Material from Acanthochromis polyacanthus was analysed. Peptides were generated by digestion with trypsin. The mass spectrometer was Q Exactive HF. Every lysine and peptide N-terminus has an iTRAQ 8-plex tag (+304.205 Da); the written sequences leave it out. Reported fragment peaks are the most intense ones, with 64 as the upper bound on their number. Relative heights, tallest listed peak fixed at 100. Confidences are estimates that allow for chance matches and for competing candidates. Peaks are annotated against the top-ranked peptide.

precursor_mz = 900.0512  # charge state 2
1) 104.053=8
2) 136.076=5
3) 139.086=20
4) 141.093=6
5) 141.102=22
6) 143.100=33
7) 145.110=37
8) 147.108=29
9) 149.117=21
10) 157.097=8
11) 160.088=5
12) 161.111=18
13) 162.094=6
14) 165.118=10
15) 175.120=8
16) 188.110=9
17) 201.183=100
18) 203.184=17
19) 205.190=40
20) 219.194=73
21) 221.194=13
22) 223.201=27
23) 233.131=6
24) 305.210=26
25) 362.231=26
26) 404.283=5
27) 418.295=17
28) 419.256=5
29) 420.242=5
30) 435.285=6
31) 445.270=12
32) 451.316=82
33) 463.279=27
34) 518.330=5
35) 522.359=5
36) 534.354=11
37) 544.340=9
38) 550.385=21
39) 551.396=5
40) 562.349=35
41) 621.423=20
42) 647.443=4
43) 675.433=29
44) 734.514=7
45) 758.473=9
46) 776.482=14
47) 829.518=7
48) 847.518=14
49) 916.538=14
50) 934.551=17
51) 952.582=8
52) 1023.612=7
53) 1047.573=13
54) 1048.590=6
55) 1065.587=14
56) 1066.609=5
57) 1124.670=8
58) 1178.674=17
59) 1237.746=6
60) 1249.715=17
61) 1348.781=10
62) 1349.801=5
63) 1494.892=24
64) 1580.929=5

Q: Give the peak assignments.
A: immonium M 104.053; cleaved tag 305.210; b1 362.231; a2 435.285; b2-18 445.270; y1 451.316; b2 463.279; a3 534.354; b3-18 544.340; y2 550.385; b3 562.349; y3 621.423; b4 675.433; y4 734.514; b5-18 758.473; b5 776.482; b6 847.518; b7-18 916.538; b7 934.551; y6 952.582; y7 1023.612; b8-18 1047.573; b8 1065.587; y8 1124.670; b9 1178.674; y9 1237.746; b10 1249.715; b11 1348.781

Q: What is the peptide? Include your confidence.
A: GTVLTASMLAVK (0.99)

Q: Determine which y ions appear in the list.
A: y1, y2, y3, y4, y6, y7, y8 and y9.